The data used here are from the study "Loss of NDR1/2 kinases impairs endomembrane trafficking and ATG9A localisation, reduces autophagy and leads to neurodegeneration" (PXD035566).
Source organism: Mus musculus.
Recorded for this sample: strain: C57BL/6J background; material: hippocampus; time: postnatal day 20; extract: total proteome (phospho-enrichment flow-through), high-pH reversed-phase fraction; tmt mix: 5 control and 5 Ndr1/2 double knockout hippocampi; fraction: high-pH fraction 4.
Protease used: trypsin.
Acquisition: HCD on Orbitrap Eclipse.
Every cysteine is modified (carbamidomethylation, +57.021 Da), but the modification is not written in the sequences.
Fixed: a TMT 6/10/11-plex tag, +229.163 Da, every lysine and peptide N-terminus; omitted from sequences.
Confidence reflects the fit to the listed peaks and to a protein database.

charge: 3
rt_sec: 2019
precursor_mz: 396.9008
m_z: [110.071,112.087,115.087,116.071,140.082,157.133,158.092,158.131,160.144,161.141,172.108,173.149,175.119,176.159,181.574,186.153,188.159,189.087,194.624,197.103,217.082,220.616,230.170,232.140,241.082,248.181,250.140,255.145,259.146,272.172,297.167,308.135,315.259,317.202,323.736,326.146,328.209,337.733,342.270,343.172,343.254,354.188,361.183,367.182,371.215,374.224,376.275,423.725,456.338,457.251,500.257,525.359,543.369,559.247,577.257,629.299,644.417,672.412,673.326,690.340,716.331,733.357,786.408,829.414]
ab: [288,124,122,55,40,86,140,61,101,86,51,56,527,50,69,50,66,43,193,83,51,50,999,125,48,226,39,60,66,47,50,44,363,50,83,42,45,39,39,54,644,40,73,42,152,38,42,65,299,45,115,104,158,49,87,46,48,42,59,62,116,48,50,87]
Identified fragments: y1 +R (175.119); y3(2+) +GR (194.624); y4(2+) +E (259.146); y6 +SE (733.357); y6(2+) (367.182); y7(2+) +L (423.725); b1 +I (343.254); b2 +L (456.338); b3 +S (543.369); b4 +E (672.412); y1-17 (158.092); y3-17 (371.215); y4-17 (500.257); y4-18(2+) (250.140); y5-17 (629.299); y6-17 (716.331); y7-17 (829.414); b3-18 (525.359); a1 (315.259); a4 (644.417); int(SE-28) (189.087); int(SE) (217.082); int(EGR) (343.172); imm(R-17) (112.087); whole tag (230.170)
Rank 1: ILSEEGRR (confidence 99%)
Elemental formula: C47[13C]4H90N15[15N]O16
Theoretical neutral mass: 1187.6825 Da
Precursor mass error: -1.6 ppm
Source protein: Voltage-gated potassium channel subunit beta-2 (Kcnab2, P62482)
Location: 277-284
Taxon: Mus musculus
Precursor neutral mass: 1187.681 Da